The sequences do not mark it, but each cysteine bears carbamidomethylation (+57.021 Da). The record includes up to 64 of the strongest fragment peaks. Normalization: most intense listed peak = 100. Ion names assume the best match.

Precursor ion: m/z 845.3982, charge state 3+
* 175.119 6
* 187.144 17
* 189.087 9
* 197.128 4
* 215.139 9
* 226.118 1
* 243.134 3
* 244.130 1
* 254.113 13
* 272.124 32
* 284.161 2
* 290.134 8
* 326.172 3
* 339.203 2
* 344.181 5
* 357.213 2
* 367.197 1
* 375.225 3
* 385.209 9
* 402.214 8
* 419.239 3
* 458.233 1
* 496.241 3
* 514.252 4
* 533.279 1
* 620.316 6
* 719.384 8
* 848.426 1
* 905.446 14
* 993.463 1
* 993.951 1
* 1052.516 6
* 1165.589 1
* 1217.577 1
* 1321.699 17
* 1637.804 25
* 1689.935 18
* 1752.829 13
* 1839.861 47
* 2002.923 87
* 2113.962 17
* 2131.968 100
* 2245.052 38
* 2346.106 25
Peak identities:
mz,ion
175.119,y1
419.239,y3
533.279,y4
620.316,y5
719.384,y6
848.426,y7
905.446,y8
1052.516,y9
1165.589,y10
1321.699,y11
1637.804,y14
1752.829,y15
1839.861,y16
2002.923,y17
2131.968,y18
2245.052,y19
2346.106,y20
189.087,b2
290.134,b3
402.214,y3-NH3
2113.962,y18-H2O
272.124,b3-H2O
385.209,b4-H2O
514.252,b5-H2O
187.144,int. TI-CO
197.128,int. TI-H2O
215.139,int. TI
243.134,int. IE
326.172,int. TIE-H2O
344.181,int. TIE
Likeliest peptide: TSTIEYSDNSDRLFGEVSNPFR
Conf.: 0.99
PTMs: none | Organism: Nitrososphaera viennensis | Observed mass: 2533.173 Da | Order not fixed by the main ion series: T1-S2, N9-D11, P20-F21

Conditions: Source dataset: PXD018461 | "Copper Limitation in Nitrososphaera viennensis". The specimen is from Nitrososphaera viennensis EN76. Sample conditions: strain: EN76; material: cells; treatment: copper limitation (TETA chelator); time: 13 days; extract: TRIzol protein extract. Digestion enzyme: trypsin. Spectrometer: Q Exactive Plus. The peak lists were processed by MaxQuant, which moves fragments of known charge to their 1+ m/z.